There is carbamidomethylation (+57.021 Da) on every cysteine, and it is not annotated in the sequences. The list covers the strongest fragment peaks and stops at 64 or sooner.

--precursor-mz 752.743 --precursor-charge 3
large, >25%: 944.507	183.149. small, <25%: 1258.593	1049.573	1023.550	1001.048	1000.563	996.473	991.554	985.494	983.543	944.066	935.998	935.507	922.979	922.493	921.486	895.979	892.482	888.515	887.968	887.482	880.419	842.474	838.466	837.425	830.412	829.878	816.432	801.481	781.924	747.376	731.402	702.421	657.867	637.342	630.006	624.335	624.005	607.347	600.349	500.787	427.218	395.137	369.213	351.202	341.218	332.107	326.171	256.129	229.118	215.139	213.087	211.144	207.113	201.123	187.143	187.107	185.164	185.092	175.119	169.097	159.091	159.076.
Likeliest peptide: SAPLPDLTFTNVPFRPNTIR
How sure: near certain
Elemental formula: C103H162N28O29; Explained intensity: 81%; Bond coverage: 12 of 19; Organism: Nasonia vitripennis; Precursor neutral mass: 2255.207 Da
Fragment matches:
  944.507 y16(2+)
  183.149 int(PL-CO)
  838.466 y14(2+)
  256.129 b3
  781.924 y13(2+)
  211.144 int(PL)
  895.979 y15(2+)
  731.402 y12(2+)
  1049.573 y18(2+)
  213.087 int(PD)
  1001.048 y17(2+)
  175.119 y1
  657.867 y11(2+)
  935.998 y16-NH3(2+)
  983.543 y8-NH3
  326.171 int(LPD)
  341.218 a4
  159.076 b2
  369.213 b4
  185.092 int(PD-CO)
  935.507 y16-H2O(2+)
  600.349 y5
  607.347 y10(2+)
  201.123 int(DL-CO)
  500.787 y8(2+)
  427.218 int(PDLT)
  215.139 int(LT)
  187.143 int(LT-CO)
  229.118 int(DL)
  351.202 b4-H2O
  1000.563 y8
  169.097 int(AP)

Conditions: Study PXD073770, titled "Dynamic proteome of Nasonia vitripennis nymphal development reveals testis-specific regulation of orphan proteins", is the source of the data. Material from Nasonia vitripennis was analysed. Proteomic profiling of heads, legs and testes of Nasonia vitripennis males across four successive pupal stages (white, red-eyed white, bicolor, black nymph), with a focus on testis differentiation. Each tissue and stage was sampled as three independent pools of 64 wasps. The protein sample was treated with trypsin for digestion. Spectra from Q Exactive HF.